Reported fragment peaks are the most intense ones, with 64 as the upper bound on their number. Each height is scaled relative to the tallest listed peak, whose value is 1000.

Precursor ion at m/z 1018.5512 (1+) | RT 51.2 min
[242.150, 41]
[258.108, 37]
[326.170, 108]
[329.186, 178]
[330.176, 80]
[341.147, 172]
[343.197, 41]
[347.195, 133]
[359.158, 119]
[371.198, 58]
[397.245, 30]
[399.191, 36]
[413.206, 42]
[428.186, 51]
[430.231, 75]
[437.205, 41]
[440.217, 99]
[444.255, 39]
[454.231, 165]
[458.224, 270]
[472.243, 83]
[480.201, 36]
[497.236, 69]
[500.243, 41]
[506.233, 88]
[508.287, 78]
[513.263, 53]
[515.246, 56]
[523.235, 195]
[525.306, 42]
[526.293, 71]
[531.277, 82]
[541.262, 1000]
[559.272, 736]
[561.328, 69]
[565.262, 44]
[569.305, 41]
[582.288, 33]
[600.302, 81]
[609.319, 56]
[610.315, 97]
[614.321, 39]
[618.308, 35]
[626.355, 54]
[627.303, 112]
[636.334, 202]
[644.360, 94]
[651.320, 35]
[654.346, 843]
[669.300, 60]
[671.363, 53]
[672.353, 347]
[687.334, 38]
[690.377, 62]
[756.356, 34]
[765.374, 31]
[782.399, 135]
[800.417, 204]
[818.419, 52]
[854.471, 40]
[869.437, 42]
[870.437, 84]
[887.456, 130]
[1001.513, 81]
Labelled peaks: y3 at 347.195, y5 at 561.328, y6 at 690.377, y7 at 818.419, b3 at 329.186, b4 at 458.224, b5 at 559.272, b6 at 672.353, b7 at 800.417, b8 at 887.456, b4-H2O at 440.217, b5-H2O at 541.262, b6-H2O at 654.346, b7-H2O at 782.399, b8-H2O at 869.437, b8-NH3 at 870.437, a4 at 430.231, a5 at 531.277, a6 at 644.360, precursor-NH3 at 1001.513, LQ internal at 242.150, QE internal at 258.108, QET-H2O internal at 341.147, TIQ internal at 343.197, QET internal at 359.158, LQE internal at 371.198, LQET internal at 472.243
Potential peptides: {"SLQETIQSL": "confident"}
Chemical formula: C43H75N11O17; Monoisotopic mass: 1017.5342 Da; Explained intensity: 69%; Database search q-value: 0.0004; Protein: Transmembrane protein 214 (TMEM214, Q6NUQ4); Protein positions: 435-443; Organism: Homo sapiens; Neutral mass: 1017.544 Da; Order not shown by the fragments: S1-L2

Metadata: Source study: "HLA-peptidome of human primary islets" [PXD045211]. Taxon: Homo sapiens. Prep note: protease digestion skipped. Tandem mass spectra were obtained on timsTOF SCP.